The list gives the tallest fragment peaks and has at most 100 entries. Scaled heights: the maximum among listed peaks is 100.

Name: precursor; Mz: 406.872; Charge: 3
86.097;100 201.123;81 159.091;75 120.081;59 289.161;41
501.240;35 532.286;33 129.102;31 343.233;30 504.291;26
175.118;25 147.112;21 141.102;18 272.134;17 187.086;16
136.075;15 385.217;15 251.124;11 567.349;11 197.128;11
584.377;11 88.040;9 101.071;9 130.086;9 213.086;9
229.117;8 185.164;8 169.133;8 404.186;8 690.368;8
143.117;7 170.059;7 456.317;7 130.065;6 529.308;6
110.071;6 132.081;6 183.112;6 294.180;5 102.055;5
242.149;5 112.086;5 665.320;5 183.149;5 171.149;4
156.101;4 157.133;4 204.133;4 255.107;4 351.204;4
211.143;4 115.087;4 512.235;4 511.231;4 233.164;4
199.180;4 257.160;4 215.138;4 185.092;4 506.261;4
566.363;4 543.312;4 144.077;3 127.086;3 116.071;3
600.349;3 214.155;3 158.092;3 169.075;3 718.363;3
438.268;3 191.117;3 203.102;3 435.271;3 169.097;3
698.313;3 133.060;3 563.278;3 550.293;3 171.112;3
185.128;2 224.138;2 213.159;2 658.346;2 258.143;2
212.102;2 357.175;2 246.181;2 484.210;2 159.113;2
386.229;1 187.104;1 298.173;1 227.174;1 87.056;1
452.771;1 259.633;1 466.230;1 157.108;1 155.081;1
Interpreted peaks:
86.097  imm. L/I
87.056  imm. N
88.040  imm. D
112.086  imm. R-NH3
120.081  imm. F
157.108  y1-H2O+
158.092  y1-NH3+
159.091  imm. W
175.118  y1+
185.092  internal-PD-CO
201.123  internal-DL-CO
213.086  internal-PD
229.117  internal-DL
251.124  y4++
255.107  b2-NH3+
272.134  b2+
289.161  y2+
385.217  b3+
404.186  y3+
484.210  y4-NH3+
501.240  y4+
504.291  a4+
532.286  b4+
690.368  a5+
718.363  b5+
Peptide: RDLFWPDNR
Estimated probability: 99%
Formula: C55H79N17O15
Explained intensity: 58%
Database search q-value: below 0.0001
Observed mass: 1217.594 Da
Stretches of unproven order: R1-D2

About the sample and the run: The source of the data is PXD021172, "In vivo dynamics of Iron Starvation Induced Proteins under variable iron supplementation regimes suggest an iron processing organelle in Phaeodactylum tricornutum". The sample material stems from Phaeodactylum tricornutum. Experimental condition: material: cells. The enzyme used for digestion was trypsin. Instrument for these spectra: Q Exactive Plus.